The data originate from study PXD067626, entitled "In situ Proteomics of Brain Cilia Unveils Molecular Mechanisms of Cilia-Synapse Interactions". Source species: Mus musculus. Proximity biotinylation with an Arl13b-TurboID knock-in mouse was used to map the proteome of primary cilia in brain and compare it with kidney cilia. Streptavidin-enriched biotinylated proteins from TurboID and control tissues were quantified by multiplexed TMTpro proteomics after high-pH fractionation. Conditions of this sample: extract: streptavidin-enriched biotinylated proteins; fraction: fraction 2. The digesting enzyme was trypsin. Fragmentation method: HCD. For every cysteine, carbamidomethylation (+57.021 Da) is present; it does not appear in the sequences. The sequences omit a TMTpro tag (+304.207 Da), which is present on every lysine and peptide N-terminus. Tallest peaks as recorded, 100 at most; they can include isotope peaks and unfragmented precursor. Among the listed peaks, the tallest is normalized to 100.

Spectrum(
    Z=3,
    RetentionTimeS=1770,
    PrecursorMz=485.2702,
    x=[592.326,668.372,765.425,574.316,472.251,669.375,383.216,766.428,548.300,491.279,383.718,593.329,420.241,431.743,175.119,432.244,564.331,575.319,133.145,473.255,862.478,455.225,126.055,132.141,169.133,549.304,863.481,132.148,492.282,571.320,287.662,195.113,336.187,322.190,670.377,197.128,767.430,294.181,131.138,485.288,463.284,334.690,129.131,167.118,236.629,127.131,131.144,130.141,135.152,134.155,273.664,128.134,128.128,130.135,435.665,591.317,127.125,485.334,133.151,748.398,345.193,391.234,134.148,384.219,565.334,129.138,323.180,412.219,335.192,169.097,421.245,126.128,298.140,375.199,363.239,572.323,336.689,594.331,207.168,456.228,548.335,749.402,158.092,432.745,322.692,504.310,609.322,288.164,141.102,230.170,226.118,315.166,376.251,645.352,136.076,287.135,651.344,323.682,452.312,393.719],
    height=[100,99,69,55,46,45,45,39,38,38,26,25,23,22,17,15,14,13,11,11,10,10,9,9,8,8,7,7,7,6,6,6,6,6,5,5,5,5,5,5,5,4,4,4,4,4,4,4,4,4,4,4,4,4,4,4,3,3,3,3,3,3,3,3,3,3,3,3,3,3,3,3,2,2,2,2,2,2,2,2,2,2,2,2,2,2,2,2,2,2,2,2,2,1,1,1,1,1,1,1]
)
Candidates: {"DATPPPVPAER": "secure"}
Theoretical neutral mass: 1452.7897 Da
Bonds covered: 9 of 10
From protein: DmX-like protein 2 (Dmxl2, Q8BPN8)
Position in protein: 2427-2437
Species: Mus musculus
Fragment assignments: tag reporter at 126.128, tag reporter at 127.125, tag reporter at 127.131, tag reporter at 128.128, tag reporter at 128.134, tag reporter at 129.131, tag reporter at 129.138, tag reporter at 130.135, tag reporter at 130.141, tag reporter at 131.138, tag reporter at 131.144, tag reporter at 132.141, tag reporter at 132.148, tag reporter at 133.145, tag reporter at 133.151, tag reporter at 134.148, tag reporter at 134.155, tag reporter at 135.152, internal-PA-CO at 141.102, y1-NH3 at 158.092, internal-PP-CO at 167.118, internal-PA at 169.097, internal-PV-CO at 169.133, y1 at 175.119, internal-PP at 195.113, internal-PV at 197.128, y4++ at 236.629, y2-NH3 at 287.135, y8+++ at 288.164, internal-PPV at 294.181, internal-PAE at 298.140, y6++ at 334.690, y6++ iso1 at 335.192, y3 at 375.199, y7++ at 383.216, y7++ iso1 at 383.718, y7++ iso2 at 384.219, internal-PPPV at 391.234, b1 at 420.241, b1 iso1 at 421.245, y8++ at 431.743, y8++ iso1 at 432.244, y8++ iso2 at 432.745, y4-NH3 at 455.225, y4-NH3 iso1 at 456.228, a2 at 463.284, y4 at 472.251, y4 iso1 at 473.255, b2 at 491.279, b2 iso1 at 492.282, a3 at 564.331, a3 iso1 at 565.334, y5 at 571.320, y5 iso1 at 572.323, b3-H2O at 574.316, b3-H2O iso1 at 575.319, internal-PPVPAE at 591.317, b3 at 592.326, b3 iso1 at 593.329, b3 iso2 at 594.331, y6-NH3 at 651.344, y6 at 668.372, y6 iso1 at 669.375, y6 iso2 at 670.377, y7-NH3 at 748.398, y7-NH3 iso1 at 749.402, y7 at 765.425, y7 iso1 at 766.428, y7 iso2 at 767.430, y8 at 862.478, y8 iso1 at 863.481